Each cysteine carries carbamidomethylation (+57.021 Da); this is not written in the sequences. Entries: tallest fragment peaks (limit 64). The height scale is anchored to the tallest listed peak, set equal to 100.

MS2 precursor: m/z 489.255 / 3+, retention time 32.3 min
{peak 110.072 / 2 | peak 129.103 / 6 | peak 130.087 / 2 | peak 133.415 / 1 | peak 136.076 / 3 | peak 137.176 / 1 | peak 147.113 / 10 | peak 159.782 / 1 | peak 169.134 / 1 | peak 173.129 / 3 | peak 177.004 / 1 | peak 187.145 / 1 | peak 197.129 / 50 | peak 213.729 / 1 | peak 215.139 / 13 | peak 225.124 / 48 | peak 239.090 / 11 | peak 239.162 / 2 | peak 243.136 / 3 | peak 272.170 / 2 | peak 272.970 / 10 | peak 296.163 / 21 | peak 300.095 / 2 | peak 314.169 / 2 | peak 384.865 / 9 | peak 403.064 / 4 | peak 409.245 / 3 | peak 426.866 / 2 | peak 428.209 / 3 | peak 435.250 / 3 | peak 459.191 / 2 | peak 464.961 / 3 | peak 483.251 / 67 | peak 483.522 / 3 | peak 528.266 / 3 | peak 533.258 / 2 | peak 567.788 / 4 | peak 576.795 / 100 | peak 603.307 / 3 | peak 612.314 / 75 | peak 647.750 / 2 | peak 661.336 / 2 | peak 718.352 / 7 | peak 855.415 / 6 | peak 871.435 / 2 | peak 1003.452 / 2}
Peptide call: [Acetyl]-SLAPSIHGHDYVK
Confidence in the match: confident, 99%
PTMs: acetylation on the N-terminus
Elemental formula: C66H100N18O20
Matched intensity: 78%
Bonds covered: 8 of 12
Source protein: DNA replication licensing factor MCM3 (MCM3, P25205)
Position in protein: 302-314
Neutral mass: 1464.743 Da
Order taken from the database: S1-L2, S5-I6, H9-D10, Y11-V12
Fragment annotation: {"110.07": "immonium H", "129.10": "y1-H2O", "130.09": "y1-NH3", "136.08": "immonium Y", "147.11": "y1", "215.14": "a2", "225.12": "b2-H2O", "243.14": "b2", "296.16": "b3-H2O", "314.17": "b3", "384.87": "y10 3+", "409.25": "y3", "428.21": "y7 2+", "483.25": "precursor-H2O 3+", "528.27": "y9 2+", "567.79": "y10-H2O 2+", "576.80": "y10 2+", "603.31": "y11-H2O 2+", "612.31": "y11 2+", "661.34": "y5", "718.35": "y6", "855.42": "y7"}

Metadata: Sample species: Homo sapiens. The digesting enzyme was trypsin. The technique used to fragment the peptides was HCD.